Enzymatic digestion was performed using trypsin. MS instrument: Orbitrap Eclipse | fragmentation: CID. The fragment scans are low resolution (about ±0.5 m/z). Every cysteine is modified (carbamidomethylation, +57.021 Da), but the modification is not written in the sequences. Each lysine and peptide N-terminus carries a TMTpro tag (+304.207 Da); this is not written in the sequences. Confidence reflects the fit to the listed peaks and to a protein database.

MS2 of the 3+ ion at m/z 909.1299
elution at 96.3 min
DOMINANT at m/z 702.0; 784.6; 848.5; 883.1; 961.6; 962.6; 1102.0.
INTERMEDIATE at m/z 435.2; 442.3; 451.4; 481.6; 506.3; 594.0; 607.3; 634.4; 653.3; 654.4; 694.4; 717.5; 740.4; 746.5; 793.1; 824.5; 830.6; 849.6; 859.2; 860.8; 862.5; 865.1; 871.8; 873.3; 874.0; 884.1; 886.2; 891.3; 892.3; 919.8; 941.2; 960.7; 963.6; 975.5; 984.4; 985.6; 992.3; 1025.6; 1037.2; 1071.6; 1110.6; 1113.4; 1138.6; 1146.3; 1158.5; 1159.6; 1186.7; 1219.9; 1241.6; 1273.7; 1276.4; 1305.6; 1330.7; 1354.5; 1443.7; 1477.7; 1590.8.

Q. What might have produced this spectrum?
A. ETVTILPGASFFSSDESFAM[+15.9949]IR
Est. probability: 99%
Not ruled out: none close

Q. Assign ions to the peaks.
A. [(435.2, "y3"), (506.3, "y4"), (594.0, "b9++"), (634.4, "b3"), (653.3, "y5"), (654.4, "y5 13C"), (702.0, "b11-H2O++"), (740.4, "y6"), (784.6, "b12++"), (830.6, "b5-H2O"), (848.5, "b5"), (849.6, "b5 13C"), (862.5, "b14-H2O++"), (874.0, "y16-H2O++"), (883.1, "y16++"), (961.6, "b6"), (962.6, "b6 13C"), (984.4, "y8"), (1037.2, "b17++"), (1071.6, "y9"), (1110.6, "b18++"), (1146.3, "b19++"), (1158.5, "y10"), (1159.6, "y10 13C"), (1186.7, "b9"), (1219.9, "b20++"), (1273.7, "b10"), (1276.4, "b21++"), (1305.6, "y11")]

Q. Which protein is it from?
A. Succinyl-CoA:3-ketoacid coenzyme A transferase 1, mitochondrial (OXCT1, P55809), residues 369 to 390.

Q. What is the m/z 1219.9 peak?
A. The m/z 1219.9 peak is b20++, meaning the first 20 residues (ETVTILPGASFFSSDESFAM), charge 2+.

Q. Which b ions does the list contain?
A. b3, b5, b6, b9, b10, b12, b17, b18, b19, b20 and b21.